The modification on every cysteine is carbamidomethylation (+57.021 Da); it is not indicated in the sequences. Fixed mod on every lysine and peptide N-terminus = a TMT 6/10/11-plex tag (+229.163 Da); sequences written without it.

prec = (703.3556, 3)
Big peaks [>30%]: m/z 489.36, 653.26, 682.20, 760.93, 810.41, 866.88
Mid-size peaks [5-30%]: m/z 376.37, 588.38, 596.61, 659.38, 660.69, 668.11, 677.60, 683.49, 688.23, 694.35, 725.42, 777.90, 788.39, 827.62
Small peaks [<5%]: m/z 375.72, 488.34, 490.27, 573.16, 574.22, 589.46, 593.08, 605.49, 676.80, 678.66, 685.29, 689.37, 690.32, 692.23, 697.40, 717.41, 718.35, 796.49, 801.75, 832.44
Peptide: EHEECMFQEAVIK - 99%
Modified residues: only the fixed ones
Molecular formula: C86[13C]8H148N20[15N]2O28S2
Monoisotopic mass: 2107.0484 Da
Precursor mass error: -1.6 ppm
Explained intensity: 62%
Protein match: Protein EFR3 homolog B (Efr3b, Q6ZQ18)
Residues: 368-380
Taxon: Mus musculus
Residues the ladder does not order: E1-E4, C5-Q8
Peak annotations: 376.37 [y1 +K], 489.36 [y2 +I], 588.38 [y3 +V], 659.38 [y4 +A], 788.39 [y5 +E], 677.60 [y9^2], 660.69 [b8^2], 725.42 [b9^2 +E], 760.93 [b10^2 +A], 810.41 [b11^2 +V], 866.88 [b12^2 +I], 490.27 [y2 M+1], 589.46 [y3 M+1]

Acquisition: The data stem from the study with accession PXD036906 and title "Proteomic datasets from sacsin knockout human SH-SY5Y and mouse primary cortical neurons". The sample was obtained from Mus musculus. The study asks how loss of sacsin, the protein mutated in the inherited cerebellar ataxia ARSACS, causes cellular deficits. Sacsin knockout and wild type human SH-SY5Y cells and mouse primary cortical neurons were profiled by proteome, phosphoproteome, kinome and surfaceome analyses. The single run here is a TMT-multiplexed primary neuron proteome search result that combines both genotypes. Proteins were digested with trypsin. Fragmentation method: CID. MS2 resolution: low (0.5 m/z tolerance).